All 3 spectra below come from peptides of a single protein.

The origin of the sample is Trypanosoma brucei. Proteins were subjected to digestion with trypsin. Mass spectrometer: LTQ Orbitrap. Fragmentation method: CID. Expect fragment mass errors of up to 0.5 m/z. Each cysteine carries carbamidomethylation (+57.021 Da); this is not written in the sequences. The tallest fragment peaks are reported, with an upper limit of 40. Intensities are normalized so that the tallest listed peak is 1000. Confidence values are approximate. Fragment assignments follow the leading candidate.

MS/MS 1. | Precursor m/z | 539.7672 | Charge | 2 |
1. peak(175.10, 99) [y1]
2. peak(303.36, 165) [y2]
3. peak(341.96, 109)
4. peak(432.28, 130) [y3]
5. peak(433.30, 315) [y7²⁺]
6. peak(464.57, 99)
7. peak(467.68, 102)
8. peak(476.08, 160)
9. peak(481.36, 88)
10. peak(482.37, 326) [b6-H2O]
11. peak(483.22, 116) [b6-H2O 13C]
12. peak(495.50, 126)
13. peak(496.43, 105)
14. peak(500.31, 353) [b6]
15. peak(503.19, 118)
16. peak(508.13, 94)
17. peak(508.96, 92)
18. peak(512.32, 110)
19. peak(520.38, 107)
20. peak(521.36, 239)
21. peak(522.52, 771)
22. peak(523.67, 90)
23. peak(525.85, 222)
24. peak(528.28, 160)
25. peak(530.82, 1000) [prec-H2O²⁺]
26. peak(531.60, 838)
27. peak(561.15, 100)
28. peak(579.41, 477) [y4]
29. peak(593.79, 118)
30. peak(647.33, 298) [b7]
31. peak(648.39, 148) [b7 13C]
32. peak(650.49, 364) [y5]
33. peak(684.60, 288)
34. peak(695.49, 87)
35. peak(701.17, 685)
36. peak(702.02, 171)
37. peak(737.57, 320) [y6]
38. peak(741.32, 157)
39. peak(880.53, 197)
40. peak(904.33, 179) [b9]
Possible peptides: {"GGVQSAFEQR": "very strong, 99%"}

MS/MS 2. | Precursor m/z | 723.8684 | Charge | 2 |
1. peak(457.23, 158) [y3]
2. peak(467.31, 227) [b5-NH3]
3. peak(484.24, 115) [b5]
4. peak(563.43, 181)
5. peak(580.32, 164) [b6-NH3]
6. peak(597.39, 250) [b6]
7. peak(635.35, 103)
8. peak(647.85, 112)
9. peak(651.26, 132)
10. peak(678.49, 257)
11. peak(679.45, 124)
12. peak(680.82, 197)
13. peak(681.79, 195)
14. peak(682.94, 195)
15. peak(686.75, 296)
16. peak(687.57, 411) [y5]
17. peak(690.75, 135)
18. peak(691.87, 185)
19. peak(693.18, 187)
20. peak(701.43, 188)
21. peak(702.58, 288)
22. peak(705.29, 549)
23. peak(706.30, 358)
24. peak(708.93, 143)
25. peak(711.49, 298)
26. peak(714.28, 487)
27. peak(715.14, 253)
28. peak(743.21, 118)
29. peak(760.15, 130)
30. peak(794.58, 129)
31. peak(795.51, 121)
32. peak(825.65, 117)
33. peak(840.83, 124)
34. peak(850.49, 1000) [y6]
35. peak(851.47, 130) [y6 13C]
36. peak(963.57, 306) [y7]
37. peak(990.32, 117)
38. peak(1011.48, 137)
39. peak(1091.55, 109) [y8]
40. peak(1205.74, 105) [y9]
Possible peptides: {"AGLNQIYTEYFK": "very strong, 99%"}

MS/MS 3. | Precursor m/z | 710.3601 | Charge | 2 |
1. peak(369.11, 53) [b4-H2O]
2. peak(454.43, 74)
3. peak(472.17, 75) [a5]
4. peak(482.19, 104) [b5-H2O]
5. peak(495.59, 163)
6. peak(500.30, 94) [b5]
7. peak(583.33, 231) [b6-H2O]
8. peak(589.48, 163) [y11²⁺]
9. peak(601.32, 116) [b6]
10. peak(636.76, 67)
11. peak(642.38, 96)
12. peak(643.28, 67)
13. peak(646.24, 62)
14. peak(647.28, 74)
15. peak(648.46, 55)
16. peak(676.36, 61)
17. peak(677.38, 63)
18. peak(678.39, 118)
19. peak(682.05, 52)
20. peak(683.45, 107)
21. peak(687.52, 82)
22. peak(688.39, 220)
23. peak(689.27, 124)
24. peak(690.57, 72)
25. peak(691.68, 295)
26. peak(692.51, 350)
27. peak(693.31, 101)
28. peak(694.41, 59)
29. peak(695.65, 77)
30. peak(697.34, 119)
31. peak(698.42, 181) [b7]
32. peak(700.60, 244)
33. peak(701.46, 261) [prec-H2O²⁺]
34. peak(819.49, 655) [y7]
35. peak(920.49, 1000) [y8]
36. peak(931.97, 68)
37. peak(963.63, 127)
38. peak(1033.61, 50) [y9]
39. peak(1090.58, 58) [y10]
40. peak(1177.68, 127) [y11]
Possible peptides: {"ELSGITPM(+15.99)LESAR": "very strong, 99%"}

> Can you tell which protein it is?
Cytoplasmic dynein 2 heavy chain 1 (Tb11.02.0030, Q386R7).